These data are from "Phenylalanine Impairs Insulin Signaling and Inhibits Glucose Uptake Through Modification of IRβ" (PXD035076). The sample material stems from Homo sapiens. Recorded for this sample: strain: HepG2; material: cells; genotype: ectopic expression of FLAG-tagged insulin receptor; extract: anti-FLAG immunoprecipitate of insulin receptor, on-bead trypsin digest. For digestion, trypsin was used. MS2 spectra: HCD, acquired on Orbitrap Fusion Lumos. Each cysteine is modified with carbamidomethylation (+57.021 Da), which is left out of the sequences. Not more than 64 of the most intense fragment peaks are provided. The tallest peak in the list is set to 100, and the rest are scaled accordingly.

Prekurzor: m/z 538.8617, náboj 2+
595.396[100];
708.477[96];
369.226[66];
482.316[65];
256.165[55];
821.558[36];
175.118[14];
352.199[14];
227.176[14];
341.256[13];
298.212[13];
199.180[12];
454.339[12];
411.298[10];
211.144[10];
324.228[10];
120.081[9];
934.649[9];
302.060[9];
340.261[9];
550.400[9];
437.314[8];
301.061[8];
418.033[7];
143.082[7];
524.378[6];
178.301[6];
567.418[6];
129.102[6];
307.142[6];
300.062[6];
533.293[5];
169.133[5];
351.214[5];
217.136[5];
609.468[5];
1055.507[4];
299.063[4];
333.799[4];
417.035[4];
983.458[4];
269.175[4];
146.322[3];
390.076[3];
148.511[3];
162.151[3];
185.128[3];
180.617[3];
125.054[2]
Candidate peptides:
- AALLLLLPPR - 99%
Modified residues: none
Chemical formula: C52H93N13O11
Calculated monoisotopic mass: 1075.7118 Da
Precursor mass error: -2.7 ppm
Intensity explained: 78%
From protein: Glycine--tRNA ligase (GARS1, P41250)
Location: 14-23
Protein's organism: Homo sapiens
Measured neutral mass: 1075.709 Da
Residues the ladder does not order: none
Fragment matches: 175.118 y1 | 369.226 y3 | 482.316 y4 | 595.396 y5 | 708.477 y6 | 821.558 y7 | 934.649 y8 | 143.082 b2 | 256.165 b3 | 351.214 y3-H2O | 352.199 y3-NH3 | 185.128 internal AL | 199.180 internal LL-CO | 211.144 internal LP | 227.176 internal LL | 298.212 internal ALL | 324.228 internal LLP | 340.261 internal LLL | 411.298 internal ALLL | 437.314 internal LLLP